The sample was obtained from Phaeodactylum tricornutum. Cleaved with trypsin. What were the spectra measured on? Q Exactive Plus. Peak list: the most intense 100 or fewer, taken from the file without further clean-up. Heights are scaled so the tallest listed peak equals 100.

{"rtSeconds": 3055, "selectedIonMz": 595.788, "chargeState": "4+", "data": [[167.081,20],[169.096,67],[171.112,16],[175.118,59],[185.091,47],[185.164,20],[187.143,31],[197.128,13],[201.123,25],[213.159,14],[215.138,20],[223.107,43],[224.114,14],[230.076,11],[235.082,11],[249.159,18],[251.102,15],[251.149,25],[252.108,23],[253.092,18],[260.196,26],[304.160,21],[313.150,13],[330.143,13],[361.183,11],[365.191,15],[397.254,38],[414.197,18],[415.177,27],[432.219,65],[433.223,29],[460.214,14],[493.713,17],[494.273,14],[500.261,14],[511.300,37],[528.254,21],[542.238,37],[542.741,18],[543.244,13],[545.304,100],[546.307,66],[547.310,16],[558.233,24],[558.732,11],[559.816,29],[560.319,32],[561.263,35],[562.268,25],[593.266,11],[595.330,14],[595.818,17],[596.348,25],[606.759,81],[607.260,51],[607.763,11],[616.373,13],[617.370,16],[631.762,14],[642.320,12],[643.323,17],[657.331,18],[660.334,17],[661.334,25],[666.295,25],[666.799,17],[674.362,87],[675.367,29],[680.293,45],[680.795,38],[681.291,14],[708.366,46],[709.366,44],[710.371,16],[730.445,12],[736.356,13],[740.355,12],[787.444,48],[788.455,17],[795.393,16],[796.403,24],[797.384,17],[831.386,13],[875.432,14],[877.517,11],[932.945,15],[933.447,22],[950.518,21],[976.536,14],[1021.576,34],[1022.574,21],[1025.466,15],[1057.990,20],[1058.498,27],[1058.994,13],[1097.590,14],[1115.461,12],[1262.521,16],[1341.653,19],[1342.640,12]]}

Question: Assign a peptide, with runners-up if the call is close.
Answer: APPSYTGLDHDEFYLYNHLK
Reliability: 0.99
Alternative assignments: -

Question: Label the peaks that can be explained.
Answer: b2 (169.096) | y2 (260.196) | NHL internal (365.191) | y3 (397.254) | y4-NH3 (494.273) | y4 (511.300) | LYNH internal (528.254) | y5-NH3 (657.331) | y5 (674.362) | y5 iso1 (675.367) | y6 (787.444) | y15²⁺ (932.945) | y15²⁺ iso1 (933.447) | y7 (950.518) | y17²⁺ (1057.990) | y17²⁺ iso1 (1058.498) | y17²⁺ iso2 (1058.994) | y8 (1097.590) | y10 (1341.653)

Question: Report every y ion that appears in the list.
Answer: y2, y3, y4, y5, y6, y7, y8, y10, y15 and y17.

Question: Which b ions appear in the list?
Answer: b2.

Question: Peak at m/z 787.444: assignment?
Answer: m/z 787.444 is y6: the last 6 residues (LYNHLK), charge 1+.

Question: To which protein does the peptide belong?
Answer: Transmembrane 9 superfamily member (PTTT1_LOCUS13255, A0A8J9X2B8), residues 136 to 155.